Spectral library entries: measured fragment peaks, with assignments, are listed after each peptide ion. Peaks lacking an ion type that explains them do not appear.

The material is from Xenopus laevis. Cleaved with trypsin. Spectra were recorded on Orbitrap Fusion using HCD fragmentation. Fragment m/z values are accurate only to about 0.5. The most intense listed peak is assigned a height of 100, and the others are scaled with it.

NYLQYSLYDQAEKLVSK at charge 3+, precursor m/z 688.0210
129.1	30	y1-H2O
136.1	64	imm Y
147.2	11	y1
234.1	29	y2
250.0	100	a2
278.0	29	b2
333.1	11	y3
391.2	24	b3
574.5	47	y5
590.9	26	y10 2+
647.4	19	y11 2+
703.4	12	y6
772.6	28	y13 2+
836.5	16	y14 2+
893.2	24	y15 2+
902.4	10	y8
1017.3	23	y9
1018.3	12	y9 isotope
1180.6	19	y10
1181.6	15	y10 isotope
1293.6	11	y11
1294.6	9	y11 isotope
1341.7	3	b11-H2O
1380.6	14	y12
1381.6	10	y12 isotope
1543.7	9	y13
Assignment confidence: 99%

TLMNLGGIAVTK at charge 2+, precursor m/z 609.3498
129.0	12	y1-H2O
147.1	8	y1
187.1	100	a2
215.1	55	b2
248.1	18	y2
347.1	10	y3
418.3	15	y4
442.2	5	b4-H2O
460.1	6	b4
556.2	5	b5-NH3
573.1	6	b5
588.2	11	y6
645.3	49	y7
646.2	23	y7 isotope
758.3	23	y8
759.3	11	y8 isotope
855.4	5	y9-NH3
872.4	29	y9
873.4	20	y9 isotope
986.4	5	y10-NH3
1003.5	38	y10
1004.5	31	y10 isotope
1116.6	2	y11
Assignment confidence: 99%

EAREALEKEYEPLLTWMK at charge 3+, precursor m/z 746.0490
129.0	89	y1-H2O
136.1	45	imm Y
147.1	38	y1
278.1	22	y2
445.0	24	y7 2+
464.1	25	y3
520.5	24	b13 3+ or b9-NH3 2+
529.1	38	b9 2+
610.4	29	b10 2+
670.2	33	b6
783.9	36	y12 2+
799.3	46	b7
888.3	100	y7
889.5	35	y7 isotope
927.6	31	b8
1162.6	16	y9-H2O
1180.5	32	y9
1201.6	17	b10-H2O
1309.6	8	y10
1437.9	6	y11
Assignment confidence: 99%